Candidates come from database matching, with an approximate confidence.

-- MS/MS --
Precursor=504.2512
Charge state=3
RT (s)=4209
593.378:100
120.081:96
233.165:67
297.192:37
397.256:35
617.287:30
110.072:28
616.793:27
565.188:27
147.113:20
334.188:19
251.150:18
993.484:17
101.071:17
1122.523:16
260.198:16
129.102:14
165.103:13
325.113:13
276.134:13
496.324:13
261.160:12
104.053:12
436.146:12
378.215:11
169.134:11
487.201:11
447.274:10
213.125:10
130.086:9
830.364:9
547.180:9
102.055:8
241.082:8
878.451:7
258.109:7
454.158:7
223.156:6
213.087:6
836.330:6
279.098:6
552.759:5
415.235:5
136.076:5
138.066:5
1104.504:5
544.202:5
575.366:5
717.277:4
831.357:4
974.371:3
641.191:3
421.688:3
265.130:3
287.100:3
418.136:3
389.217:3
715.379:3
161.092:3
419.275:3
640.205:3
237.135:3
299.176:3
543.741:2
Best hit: LFQEDN(-nh3)GMPVHLK
Estimated confidence: more likely than not, 70%
Competing matches: something else (less likely, 30%)
Precursor neutral mass: 1509.732 Da
Identified fragments: 147.113 = y1; 260.198 = y2; 397.256 = y3; 496.324 = y4; 593.378 = y5; 297.192 = y5^2; 878.451 = y8; 993.484 = y9; 1122.523 = y10; 261.160 = b2; 389.217 = b3; 129.102 = y1-H2O; 130.086 = y1-NH3; 552.759 = y10-H2O^2; 616.793 = y11-H2O^2; 617.287 = y11-NH3^2; 233.165 = a2; 223.156 = internal-HL-CO; 237.135 = internal-VH; 251.150 = internal-HL; 258.109 = internal-QE; 276.134 = internal-FQ; 334.188 = internal-PVH; 447.274 = internal-PVHL; 101.071 = imm. Q; 102.055 = imm. E; 104.053 = imm. M; 110.072 = imm. H; 120.081 = imm. F

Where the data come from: The specimen is from Mus musculus. Sample details: strain: C57BL/10J; extract: SDS lysate, MED FASP LysC and trypsin digest. The digest was prepared with trypsin. Acquisition: HCD on Q Exactive HF.